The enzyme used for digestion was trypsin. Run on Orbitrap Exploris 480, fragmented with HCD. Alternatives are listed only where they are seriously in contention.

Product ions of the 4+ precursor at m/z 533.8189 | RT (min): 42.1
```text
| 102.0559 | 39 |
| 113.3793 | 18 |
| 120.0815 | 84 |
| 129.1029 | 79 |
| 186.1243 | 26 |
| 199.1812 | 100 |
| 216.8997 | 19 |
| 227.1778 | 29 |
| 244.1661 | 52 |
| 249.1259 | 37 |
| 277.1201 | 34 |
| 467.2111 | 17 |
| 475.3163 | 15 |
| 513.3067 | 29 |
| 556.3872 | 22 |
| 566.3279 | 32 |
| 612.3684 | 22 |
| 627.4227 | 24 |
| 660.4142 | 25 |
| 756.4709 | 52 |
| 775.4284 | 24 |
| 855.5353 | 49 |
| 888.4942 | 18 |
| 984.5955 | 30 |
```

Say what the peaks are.
- 244.1661: y2
- 556.3872: y5
- 627.4227: y6
- 756.4709: y7
- 855.5353: y8
- 566.3279: y10 2+
- 227.1778: b2
- 660.4142: b6
- 888.4942: b16 2+
- 129.1029: y1-H2O
- 984.5955: b9-NH3
- 199.1812: a2
- 186.1243: int. GK
- 249.1259: int. TF
- 277.1201: int. FE
- 102.0559: imm E
- 120.0815: imm F

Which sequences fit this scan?
IIGKTFIEVFEVEAAKLPK
P(correct): 99%

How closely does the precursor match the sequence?
Error in ppm: +8.1 (calculated m/z 533.8146).